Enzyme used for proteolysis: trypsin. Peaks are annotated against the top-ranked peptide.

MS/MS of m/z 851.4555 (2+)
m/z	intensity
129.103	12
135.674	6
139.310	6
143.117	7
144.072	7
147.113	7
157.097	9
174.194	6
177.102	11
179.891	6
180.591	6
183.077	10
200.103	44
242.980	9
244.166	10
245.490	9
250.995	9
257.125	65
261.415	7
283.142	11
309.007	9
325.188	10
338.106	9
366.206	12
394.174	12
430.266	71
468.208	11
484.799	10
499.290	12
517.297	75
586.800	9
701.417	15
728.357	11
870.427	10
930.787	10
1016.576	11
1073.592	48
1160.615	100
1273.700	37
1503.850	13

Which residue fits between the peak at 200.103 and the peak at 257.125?
Gap: 57.022 | Match: glycine (G) | Residue mass: 57.021

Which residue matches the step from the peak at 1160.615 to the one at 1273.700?
That is a gap of 113.085, so it matches leucine or isoleucine (L/I) (residue mass 113.084).

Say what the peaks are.
y1-H2O+ 129.103, y1+ 147.113, b2-NH3+ 183.077, b2+ 200.103, b3+ 257.125, y4+ 430.266, y5-H2O+ 499.290, y5+ 517.297, y7+ 701.417, y11+ 1073.592, y12+ 1160.615, y13+ 1273.700

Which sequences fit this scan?
  AQGATISGSDIAISPSVK - near certain, 99%

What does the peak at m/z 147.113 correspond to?
The peak at m/z 147.113 is the ion y1+, which here means the last residue (K), charge 1+.

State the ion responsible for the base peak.
The ion observed at m/z 1160.615 is y12+. It represents the last 12 residues (SGSDIAISPSVK), charge 1+.

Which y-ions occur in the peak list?
y1, y4, y5, y7, y11, y12 and y13.